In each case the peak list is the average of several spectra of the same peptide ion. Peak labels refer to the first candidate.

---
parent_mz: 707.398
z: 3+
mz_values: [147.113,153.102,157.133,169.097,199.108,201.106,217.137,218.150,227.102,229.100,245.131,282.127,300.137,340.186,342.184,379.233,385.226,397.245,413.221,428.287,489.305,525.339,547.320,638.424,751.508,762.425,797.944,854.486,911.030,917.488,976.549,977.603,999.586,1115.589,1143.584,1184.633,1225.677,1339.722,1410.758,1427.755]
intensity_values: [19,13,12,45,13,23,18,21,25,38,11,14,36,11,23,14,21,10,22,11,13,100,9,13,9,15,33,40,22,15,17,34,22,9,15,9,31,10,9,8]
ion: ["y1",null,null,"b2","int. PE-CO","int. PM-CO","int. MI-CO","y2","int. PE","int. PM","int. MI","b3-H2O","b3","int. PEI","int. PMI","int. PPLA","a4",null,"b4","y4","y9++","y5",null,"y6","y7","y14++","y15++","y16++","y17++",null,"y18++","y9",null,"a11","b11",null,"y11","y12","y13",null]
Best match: APMILALANPEPEILPPLAK, carrying a sodium ion in place of a proton (+21.982 Da) at an undetermined site
Assignment confidence: 99%
Species: Escherichia coli

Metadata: Biological source: Escherichia coli. Fragmented using HCD.